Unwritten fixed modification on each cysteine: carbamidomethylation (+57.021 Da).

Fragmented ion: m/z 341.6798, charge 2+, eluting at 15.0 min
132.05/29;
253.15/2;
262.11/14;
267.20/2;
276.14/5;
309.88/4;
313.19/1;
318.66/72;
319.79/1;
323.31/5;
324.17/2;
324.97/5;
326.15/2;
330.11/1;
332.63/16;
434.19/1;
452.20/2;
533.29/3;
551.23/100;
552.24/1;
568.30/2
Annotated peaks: 551.23 = b6+, 132.05 = y1+, 332.63 = p-H2O++, 323.31 = b4+, 533.29 = b6-H2O+, 452.20 = b5+, 552.24 = b6+ isotope, 434.19 = b5-H2O+
Proposed sequence: GGAHEVI
Confidence in the match: 99%
Not ruled out: none close
Mods: none | Chemical formula: C29H47N9O10 | Theoretical neutral mass: 681.3446 Da | Precursor error: +0.7 ppm | Intensity explained: 58% | Bond coverage: 3 of 6 | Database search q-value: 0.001 | Order not fixed by the main ion series: G1-H4

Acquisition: Origin (species): Staphylococcus aureus subsp. aureus str. Newman. Sample conditions: strain: Newman; material: cells; medium: chemically defined medium without methionine; treatment: methionine addition after methionine deprivation; dose: 10 mM methionine; time: 60 min after methionine addition; method: Orbitrap Elite, label-free. For digestion, trypsin was used. Fragmentation by CID. Low-resolution MS/MS; allow 0.5 m/z on fragment masses.